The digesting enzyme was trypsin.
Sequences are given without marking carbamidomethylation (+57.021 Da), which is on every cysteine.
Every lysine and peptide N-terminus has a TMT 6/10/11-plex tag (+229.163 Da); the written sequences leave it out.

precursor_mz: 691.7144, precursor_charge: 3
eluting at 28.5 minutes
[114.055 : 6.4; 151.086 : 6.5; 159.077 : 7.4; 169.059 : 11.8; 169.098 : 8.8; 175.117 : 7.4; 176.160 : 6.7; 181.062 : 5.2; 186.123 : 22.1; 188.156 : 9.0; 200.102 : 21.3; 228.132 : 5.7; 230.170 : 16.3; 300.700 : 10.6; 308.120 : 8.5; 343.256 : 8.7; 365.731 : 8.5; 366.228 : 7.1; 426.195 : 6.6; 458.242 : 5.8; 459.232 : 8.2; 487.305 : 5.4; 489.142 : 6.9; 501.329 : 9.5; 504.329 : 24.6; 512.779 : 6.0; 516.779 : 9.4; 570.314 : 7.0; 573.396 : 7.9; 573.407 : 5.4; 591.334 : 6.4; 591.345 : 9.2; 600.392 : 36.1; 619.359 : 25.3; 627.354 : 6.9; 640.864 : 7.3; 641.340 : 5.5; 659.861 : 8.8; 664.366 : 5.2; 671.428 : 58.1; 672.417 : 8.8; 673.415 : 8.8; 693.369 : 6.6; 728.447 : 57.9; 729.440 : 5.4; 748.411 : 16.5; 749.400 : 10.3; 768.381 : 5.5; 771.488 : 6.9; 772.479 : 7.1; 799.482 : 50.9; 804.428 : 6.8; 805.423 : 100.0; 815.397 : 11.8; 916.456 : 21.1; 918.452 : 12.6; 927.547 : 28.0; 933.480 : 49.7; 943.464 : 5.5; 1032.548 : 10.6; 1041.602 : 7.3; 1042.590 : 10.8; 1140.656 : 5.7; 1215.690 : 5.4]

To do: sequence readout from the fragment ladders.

Precursor m/z = 691.7144, charge = 3+, neutral mass = 2072.121 Da.

y ions, from the C-terminus, starting at water plus a proton (19.018):
y2 504.329: +485.311 = a mass that would fit K(+229.16) + Q
y3 619.359: +115.030 = D
y4 748.411: +129.052 = E
y5 805.423: +57.012 = G
y6 933.480: +128.057 = Q
y7 1032.548: +99.068 = V
Spacing between the final y ion and MH+: 1040.58 = a gap, left open

b series (read from the N-terminus; start 1.007, a proton):
b1 343.256: +342.249 = L/I with the terminal +229.16
b3 501.329: +158.073 = a mass that would fit A + S, or G + T
b4 600.392: +99.063 = V
b5 671.428: +71.036 = A
b6 728.447: +57.019 = G
b7 799.482: +71.035 = A
b8 927.547: +128.065 = Q
b9 1041.602: +114.055 = N
b10 1140.656: +99.054 = V

Partial sequence: L<gap 158.073>VAGAQNVQGED<gap 485.311>. I and L are not distinguished.

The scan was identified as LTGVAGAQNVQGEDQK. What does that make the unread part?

TG weighs 158.069, for the gap of 158.073.
QK(+229.16) weighs 485.316, for the gap of 485.311.
The whole peptide comes to 2072.127 Da, against 2072.121 measured.

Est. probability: 0.99
Annotated peaks: 159.08: int(TG) | 200.10: int(AQ) | 228.13: int(VQ) | 230.17: tag ion | 343.26: b1 | 458.24: y6-H2O(2+) | 487.31: y2-NH3 | 501.33: b3 | 504.33: y2 | 516.78: y7(2+) | 600.39: b4 | 619.36: y3 | 671.43: b5 | 728.45: b6 | 748.41: y4 | 771.49: a7 | 799.48: b7 | 805.42: y5 | 916.46: y6-NH3 | 927.55: b8 | 933.48: y6 | 1032.55: y7 | 1041.60: b9 | 1140.66: b10